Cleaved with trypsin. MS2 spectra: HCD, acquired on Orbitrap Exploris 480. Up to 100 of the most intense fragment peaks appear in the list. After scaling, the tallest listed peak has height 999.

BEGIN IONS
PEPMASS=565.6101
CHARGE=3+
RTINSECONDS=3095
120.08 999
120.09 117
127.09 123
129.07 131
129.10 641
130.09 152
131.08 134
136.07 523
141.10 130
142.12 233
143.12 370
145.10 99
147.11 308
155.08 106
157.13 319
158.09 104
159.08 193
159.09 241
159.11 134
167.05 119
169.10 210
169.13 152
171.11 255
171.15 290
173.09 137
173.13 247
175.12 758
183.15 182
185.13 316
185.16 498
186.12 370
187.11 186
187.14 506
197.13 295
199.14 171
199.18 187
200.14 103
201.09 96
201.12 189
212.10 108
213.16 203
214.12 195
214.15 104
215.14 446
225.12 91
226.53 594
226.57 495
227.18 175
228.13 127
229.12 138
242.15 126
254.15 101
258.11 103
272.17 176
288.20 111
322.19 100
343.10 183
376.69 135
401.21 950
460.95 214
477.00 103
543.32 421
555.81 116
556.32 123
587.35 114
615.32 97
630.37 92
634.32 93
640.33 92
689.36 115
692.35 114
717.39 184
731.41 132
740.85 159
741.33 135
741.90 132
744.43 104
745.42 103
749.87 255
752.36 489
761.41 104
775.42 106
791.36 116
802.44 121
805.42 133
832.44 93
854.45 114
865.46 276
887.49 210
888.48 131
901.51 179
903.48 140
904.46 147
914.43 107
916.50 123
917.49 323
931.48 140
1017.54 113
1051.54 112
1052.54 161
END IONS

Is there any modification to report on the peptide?
No, nothing to report.

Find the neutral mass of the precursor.
In daltons, 1693.808, from (m/z − 1.00728) × 3.

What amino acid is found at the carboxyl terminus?
Arginine (R)

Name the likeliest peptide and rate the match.
LTGDEQWIHVDPER
Confidence: 99%
Other possibilities: none

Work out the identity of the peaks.
175.12,y1+
401.21,y3+
615.32,y5+
752.36,y6+
376.69,y6++
865.46,y7+
1051.54,y8+
740.85,y12++
791.36,y13++
215.14,b2+
158.09,y1-NH3+
197.13,b2-H2O+
254.15,b3-H2O+
187.14,a2+
159.09,Imm-W

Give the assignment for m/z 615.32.
m/z 615.32 = y5+; the last 5 residues (VDPER), charge 1+.